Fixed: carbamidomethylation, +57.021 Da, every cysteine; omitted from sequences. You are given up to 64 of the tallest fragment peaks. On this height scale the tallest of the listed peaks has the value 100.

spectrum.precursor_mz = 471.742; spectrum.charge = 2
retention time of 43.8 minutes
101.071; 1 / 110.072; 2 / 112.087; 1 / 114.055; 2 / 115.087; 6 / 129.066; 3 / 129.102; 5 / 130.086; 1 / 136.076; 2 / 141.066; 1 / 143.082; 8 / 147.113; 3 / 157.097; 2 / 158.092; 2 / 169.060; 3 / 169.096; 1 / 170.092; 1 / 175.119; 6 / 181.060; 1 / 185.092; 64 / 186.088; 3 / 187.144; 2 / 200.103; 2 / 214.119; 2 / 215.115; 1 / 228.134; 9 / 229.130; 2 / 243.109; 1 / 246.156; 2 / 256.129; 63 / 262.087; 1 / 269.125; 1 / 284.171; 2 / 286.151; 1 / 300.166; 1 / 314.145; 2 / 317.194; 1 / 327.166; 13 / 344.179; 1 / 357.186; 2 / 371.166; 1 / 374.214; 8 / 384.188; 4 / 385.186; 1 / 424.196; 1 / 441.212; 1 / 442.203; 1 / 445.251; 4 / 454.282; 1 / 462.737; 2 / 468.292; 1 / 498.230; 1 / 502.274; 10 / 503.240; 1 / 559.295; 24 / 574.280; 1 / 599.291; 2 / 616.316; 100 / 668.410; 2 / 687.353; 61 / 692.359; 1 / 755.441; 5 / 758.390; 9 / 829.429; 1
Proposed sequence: (+42.01)-AAAAGGGAGAAR (high, 99%)
Mods: acetylation on the N-terminus
Molecular formula: C37H63N15O14
Calculated mass: 941.4679 Da
Share of listed intensity explained: 90%
Taxon: Homo sapiens
Precursor neutral mass: 941.469 Da
Marked peaks: 101.071 (int. AG-CO); 112.087 (imm. R-NH3); 114.055 (b1); 115.087 (int. AA-CO); 129.066 (int. AG); 143.082 (int. AA); 157.097 (a2); 158.092 (y1-NH3); 175.119 (y1); 185.092 (b2); 186.088 (int. AGG); 200.103 (int. AAG); 214.119 (int. AAA); 228.134 (a3); 229.130 (y2-NH3); 243.109 (int. AGGG); 246.156 (y2); 256.129 (b3); 300.166 (y3-NH3); 317.194 (y3); 327.166 (b4); 344.179 (y9(2+)); 357.186 (y4-NH3); 374.214 (y4); 384.188 (b5); 441.212 (b6); 445.251 (y5); 462.737 (p-H2O(2+)); 498.230 (b7); 502.274 (y6); 559.295 (y7); 599.291 (y8-NH3); 616.316 (y8); 687.353 (y9); 758.390 (y10); 829.429 (y11)

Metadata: Species sampled: Homo sapiens. Recorded for this sample: strain: HCC1143; material: cells; extract: HLA class I bound peptides (immunoprecipitation); method: Q Exactive. Fragmentation = HCD.